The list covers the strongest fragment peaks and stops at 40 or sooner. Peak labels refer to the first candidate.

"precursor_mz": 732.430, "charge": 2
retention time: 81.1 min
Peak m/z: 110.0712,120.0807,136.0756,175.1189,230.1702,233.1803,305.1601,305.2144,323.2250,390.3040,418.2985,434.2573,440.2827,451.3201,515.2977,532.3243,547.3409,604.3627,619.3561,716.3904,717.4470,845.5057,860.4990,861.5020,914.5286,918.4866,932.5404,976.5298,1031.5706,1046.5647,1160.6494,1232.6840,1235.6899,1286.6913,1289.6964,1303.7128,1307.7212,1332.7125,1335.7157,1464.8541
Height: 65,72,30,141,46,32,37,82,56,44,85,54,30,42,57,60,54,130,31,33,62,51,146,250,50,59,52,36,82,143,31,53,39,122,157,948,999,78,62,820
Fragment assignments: y1 = 175.1189 | y4 = 532.3243 | y5 = 619.3561 | y7 = 860.4990 | y9 = 1046.5647 | b1 = 418.2985 | b3 = 604.3627 | b4 = 717.4470 | b5 = 845.5057 | b6 = 932.5404 | y2-NH3 = 305.1601 | y4-NH3 = 515.2977 | b6-H2O = 914.5286 | a1 = 390.3040 | imm F = 120.0807 | intact tag = 305.2144
Assignment: [TMTpro]-IADLQSPLFR
Assignment confidence: very high
Modifications: a TMTpro tag on the N-terminus | Formula: C61[13C]7H111N15[15N]2O18 | Theoretical neutral mass: 1462.8469 Da | Bonds covered: 6 of 9 | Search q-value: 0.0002 | Protein: Sacsin (Sacs, D4A1D3) | Location: 1784-1793 | Protein's organism: Rattus norvegicus

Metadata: Origin (species): Rattus norvegicus. Sample details: material: hippocampus; time: aged (70 weeks old at start); tmt mix: ethanol gavage and water gavage rats; fraction: 12. Digestion enzyme: trypsin. Instrument of acquisition: Q Exactive HF.